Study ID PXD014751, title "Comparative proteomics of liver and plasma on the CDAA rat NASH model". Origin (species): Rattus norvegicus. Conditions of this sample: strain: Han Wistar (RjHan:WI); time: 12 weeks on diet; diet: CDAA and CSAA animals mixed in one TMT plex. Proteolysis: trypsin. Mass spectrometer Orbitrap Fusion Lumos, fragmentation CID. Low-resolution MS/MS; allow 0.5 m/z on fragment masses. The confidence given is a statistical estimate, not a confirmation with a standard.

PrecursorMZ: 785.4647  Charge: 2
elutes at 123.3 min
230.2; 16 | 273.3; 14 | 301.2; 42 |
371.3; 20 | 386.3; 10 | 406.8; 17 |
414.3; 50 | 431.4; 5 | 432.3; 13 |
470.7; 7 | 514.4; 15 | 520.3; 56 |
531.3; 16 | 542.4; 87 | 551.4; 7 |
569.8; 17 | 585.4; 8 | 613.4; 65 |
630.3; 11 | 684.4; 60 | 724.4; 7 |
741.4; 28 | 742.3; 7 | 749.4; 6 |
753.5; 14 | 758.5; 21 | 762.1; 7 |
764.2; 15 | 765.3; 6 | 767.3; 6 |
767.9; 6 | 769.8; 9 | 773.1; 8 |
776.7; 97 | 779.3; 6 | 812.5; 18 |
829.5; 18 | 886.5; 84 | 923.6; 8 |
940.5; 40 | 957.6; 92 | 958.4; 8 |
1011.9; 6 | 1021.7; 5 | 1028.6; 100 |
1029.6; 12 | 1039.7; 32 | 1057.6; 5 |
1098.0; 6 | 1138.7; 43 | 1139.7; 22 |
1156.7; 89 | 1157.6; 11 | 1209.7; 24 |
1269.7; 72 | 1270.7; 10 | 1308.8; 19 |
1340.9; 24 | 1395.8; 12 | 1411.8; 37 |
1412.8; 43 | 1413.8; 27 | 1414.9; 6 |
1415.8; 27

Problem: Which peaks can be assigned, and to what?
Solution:
- a1, 273.3
- b1, 301.2
- a2, 386.3
- b2, 414.3
- y4, 432.3
- a3 or y5-NH3, 514.4
- y5, 531.3
- b3, 542.4
- a4, 585.4
- b4, 613.4
- y6, 630.3
- b5, 684.4
- b6-NH3, 724.4
- b6, 741.4
- b6 isotope, 742.3
- y7, 758.5
- precursor-H2O^2+, 776.7
- b7, 812.5
- y8, 829.5
- y9, 886.5
- b8, 940.5
- y10, 957.6
- y10 isotope, 958.4
- b9-H2O, 1021.7
- y11, 1028.6
- y11 isotope, 1029.6
- b9, 1039.7
- b10, 1138.7
- y12, 1156.7
- y12 isotope, 1157.6
- b11, 1209.7
- y13, 1269.7
- y13 isotope, 1270.7
- b12, 1308.8
- b13, 1395.8

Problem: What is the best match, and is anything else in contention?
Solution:
1. [TMT6plex]-ALQAAGAQVVAVSR	0.99

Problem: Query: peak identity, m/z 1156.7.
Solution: m/z 1156.7 is labelled y12, which refers to the last 12 residues (QAAGAQVVAVSR), charge 1+.